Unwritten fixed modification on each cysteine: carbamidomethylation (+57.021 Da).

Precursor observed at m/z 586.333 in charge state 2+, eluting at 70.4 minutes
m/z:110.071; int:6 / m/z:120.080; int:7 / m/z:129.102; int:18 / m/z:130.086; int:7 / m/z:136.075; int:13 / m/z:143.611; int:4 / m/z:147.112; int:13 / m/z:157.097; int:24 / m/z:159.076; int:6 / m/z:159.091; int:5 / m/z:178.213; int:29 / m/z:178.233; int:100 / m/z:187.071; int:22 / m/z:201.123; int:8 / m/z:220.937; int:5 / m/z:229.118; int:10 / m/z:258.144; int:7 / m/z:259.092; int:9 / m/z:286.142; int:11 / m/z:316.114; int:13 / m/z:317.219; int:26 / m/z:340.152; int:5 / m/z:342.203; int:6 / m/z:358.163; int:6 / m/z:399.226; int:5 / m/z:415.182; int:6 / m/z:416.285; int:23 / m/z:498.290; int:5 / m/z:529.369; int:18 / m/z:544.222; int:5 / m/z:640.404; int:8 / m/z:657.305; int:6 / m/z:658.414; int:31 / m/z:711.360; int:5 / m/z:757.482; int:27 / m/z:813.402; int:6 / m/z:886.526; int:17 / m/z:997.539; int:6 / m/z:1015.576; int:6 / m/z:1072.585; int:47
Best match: EDIGEVVLLGK [98%]
Modified residues: none
Formula: C52H90N12O18
Share of listed intensity explained: 23%
Precursor neutral mass: 1170.651 Da
Residues whose order the peaks leave open: E1-I3, V7-L8, L9-G10
Fragment ions: 757.482 is y7 | 317.219 is y3 | 129.102 is y1-H2O | 529.369 is y5 | 147.112 is y1 | 130.086 is y1-NH3 | 415.182 is b4 | 358.163 is b3 | 544.222 is b5 | 340.152 is b3-H2O

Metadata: Taxon: Arabidopsis thaliana. Sample details: strain: Col-0; method: IP-MS, 140 min gradient, Orbitrap. The peptides come from proteins digested with trypsin. Fragmentation used: HCD.